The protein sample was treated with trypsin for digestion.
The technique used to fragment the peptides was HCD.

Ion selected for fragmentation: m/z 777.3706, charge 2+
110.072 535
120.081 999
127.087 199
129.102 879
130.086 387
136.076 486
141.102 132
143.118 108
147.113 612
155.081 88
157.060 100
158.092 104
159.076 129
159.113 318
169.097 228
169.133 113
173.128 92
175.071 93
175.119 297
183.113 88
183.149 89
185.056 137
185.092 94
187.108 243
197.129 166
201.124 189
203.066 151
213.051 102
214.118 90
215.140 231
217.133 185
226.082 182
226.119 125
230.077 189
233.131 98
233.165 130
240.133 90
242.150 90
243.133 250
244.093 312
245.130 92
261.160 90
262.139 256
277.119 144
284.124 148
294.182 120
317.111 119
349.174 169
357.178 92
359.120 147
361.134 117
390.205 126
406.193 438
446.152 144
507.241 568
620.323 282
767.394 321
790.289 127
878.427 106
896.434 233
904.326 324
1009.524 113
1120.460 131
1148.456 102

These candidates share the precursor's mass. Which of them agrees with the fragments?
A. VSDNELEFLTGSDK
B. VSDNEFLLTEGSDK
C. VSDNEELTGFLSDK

Best fit: A

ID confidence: 0.99
Annotation:
  120.08 immonium F
  129.10 y1-H2O+
  130.09 y1-NH3+
  147.11 y1+
  159.11 a2+
  169.10 b2-H2O+
  187.11 b2+
  262.14 y2+
  284.12 b3-H2O+
  317.11 int. SDN
  349.17 y3+
  357.18 int. NEL
  359.12 int. DNE
  361.13 int. TGSD
  390.21 int. LEF
  406.19 y4+
  446.15 int. SDNE
  507.24 y5+
  620.32 y6+
  767.39 y7+
  878.43 y8-H2O+
  896.43 y8+
  1009.52 y9+